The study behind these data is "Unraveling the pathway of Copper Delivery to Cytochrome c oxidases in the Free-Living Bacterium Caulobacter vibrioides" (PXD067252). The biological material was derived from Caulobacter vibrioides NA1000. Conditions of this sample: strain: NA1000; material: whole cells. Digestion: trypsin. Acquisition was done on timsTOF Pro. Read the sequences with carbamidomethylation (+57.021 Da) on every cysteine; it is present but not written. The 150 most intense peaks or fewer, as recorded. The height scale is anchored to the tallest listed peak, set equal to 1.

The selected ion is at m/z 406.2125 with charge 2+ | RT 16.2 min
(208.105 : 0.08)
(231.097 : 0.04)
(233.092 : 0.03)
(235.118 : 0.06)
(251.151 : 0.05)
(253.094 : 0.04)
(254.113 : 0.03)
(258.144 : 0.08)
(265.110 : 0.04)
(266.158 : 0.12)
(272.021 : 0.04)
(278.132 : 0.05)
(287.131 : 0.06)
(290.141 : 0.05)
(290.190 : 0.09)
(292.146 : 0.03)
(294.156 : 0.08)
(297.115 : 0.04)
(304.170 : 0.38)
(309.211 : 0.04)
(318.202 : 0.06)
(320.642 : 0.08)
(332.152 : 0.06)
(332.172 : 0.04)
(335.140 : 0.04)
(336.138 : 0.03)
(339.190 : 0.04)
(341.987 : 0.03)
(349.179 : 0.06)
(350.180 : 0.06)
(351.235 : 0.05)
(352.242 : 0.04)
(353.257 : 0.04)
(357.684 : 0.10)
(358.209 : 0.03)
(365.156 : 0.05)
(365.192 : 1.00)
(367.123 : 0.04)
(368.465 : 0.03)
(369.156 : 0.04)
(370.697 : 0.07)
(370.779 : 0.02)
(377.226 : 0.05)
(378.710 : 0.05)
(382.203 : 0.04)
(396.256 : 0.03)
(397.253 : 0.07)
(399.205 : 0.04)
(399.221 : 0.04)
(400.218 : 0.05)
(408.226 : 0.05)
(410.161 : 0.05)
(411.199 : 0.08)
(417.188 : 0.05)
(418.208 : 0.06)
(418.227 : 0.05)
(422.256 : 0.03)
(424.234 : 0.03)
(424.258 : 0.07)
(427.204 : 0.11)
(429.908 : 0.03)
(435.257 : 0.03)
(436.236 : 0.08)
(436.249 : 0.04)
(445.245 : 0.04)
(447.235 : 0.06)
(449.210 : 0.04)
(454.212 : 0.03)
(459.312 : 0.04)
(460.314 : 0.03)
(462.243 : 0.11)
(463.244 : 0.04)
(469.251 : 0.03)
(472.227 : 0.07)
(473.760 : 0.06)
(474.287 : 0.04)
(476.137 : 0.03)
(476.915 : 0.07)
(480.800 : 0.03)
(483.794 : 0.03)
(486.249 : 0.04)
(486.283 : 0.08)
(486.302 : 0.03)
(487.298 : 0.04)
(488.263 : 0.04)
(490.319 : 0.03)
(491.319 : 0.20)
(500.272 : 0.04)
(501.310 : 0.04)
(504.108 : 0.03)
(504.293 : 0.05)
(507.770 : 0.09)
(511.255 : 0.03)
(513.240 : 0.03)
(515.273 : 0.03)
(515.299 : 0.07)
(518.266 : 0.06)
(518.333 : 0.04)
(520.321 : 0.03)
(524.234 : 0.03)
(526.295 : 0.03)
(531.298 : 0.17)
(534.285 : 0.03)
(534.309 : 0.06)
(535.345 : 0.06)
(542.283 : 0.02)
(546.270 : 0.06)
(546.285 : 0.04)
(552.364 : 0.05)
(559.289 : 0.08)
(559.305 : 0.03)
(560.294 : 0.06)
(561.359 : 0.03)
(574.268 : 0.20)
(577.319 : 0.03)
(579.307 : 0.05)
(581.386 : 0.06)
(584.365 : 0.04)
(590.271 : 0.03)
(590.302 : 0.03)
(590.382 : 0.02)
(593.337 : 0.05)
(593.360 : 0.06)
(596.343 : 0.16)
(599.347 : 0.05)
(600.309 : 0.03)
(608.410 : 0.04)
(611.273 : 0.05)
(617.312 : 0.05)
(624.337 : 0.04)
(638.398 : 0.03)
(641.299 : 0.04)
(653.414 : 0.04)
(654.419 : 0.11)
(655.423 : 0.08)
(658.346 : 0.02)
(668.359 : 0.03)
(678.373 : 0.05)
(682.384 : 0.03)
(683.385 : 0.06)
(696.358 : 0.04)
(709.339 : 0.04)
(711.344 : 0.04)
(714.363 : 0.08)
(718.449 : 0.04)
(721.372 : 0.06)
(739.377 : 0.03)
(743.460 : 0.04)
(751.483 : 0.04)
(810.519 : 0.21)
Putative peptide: HGVAPPHP, 95%
Modified residues: none; Chemical formula: C37H54N12O9; Monoisotopic mass: 810.4137 Da; Mass error: -4.0 ppm; Bond coverage: 5 of 7; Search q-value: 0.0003; From protein: DUF3088 domain-containing protein (CCNA_00344, A0A0H3C5N4); Protein positions: 108-115; Species: Caulobacter vibrioides; Observed mass: 810.410 Da; Residues whose order the peaks leave open: H1-V3
Assigned peaks: 235.12 y2-18 | 266.16 a3 | 294.16 b3 | 332.17 y3-18 | 365.19 b4 | 447.24 y4 | 462.24 b5 | 463.24 b5 isotope | 518.27 y5 | 531.30 a6 | 559.29 b6 | 560.29 b6 isotope | 668.36 a7 | 696.36 b7